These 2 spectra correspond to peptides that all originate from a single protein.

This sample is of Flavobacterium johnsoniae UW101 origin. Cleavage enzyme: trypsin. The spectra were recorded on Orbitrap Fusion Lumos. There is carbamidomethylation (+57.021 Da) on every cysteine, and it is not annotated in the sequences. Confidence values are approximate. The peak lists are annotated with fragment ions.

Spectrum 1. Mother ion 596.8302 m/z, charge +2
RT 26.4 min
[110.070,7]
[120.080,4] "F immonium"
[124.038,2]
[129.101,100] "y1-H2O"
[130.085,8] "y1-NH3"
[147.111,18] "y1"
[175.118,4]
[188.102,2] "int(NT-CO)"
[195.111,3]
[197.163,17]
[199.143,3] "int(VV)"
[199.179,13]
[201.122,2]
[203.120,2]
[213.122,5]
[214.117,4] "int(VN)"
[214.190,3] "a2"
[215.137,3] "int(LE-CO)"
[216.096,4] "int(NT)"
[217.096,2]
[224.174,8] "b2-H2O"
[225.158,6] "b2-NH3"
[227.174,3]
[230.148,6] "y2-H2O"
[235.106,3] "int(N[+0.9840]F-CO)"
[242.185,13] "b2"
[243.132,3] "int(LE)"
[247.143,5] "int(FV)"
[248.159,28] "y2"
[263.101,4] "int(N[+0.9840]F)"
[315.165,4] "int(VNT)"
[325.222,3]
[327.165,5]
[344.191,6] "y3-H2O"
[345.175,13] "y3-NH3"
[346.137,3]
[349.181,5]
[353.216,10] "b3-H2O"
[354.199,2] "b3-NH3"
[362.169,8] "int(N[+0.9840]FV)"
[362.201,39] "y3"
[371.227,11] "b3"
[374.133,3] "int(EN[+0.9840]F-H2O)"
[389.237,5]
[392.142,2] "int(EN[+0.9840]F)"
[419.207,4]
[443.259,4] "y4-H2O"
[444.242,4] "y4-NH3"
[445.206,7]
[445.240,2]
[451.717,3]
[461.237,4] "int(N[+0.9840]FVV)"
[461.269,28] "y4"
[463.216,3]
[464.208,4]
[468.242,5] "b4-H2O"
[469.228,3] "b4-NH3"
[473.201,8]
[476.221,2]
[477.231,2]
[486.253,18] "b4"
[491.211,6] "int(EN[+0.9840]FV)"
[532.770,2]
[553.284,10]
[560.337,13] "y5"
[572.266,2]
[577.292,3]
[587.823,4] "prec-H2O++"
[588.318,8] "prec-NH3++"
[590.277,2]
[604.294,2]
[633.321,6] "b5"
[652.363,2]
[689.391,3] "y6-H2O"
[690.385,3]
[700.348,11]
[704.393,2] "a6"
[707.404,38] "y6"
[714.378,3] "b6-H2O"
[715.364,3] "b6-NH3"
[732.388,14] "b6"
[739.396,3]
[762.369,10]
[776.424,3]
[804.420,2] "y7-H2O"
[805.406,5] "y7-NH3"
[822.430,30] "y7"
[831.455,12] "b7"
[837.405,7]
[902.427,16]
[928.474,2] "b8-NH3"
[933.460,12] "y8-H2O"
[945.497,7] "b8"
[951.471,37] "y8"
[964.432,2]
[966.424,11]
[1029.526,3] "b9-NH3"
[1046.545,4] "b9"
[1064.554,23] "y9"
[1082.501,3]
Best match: KLEN[+0.9840]FVVNTK
Est. probability: 0.99

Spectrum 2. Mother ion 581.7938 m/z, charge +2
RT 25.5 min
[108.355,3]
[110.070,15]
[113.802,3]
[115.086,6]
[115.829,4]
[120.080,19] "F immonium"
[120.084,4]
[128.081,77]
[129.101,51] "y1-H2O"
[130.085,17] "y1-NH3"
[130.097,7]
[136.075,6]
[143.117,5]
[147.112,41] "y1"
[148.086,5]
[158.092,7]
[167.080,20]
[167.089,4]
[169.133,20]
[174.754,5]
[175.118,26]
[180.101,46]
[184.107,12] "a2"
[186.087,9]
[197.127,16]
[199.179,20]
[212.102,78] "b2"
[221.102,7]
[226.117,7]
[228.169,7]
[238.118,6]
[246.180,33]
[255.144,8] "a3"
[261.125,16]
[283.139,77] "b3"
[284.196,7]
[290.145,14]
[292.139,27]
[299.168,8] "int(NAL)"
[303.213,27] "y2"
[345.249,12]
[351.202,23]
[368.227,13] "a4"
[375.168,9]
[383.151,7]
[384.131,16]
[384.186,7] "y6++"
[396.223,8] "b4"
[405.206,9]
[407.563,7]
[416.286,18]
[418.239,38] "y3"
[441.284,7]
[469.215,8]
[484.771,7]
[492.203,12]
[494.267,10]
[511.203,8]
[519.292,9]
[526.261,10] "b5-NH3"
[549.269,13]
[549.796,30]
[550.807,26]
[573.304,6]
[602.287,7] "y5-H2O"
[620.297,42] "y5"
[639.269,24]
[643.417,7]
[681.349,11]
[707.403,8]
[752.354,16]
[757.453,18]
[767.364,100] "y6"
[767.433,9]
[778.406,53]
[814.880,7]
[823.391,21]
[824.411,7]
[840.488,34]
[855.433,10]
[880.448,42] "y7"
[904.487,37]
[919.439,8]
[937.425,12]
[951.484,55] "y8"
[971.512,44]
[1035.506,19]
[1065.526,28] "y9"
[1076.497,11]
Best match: PNALFSDDRK
Est. probability: 0.99

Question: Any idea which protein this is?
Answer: Hypothetical lipoprotein (Fjoh_1921, A5FIL5).

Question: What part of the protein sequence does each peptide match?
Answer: KLENFVVNTK (94-103), PNALFSDDRK (215-224).

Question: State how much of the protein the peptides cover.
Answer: Coverage 8% (20/250 residues).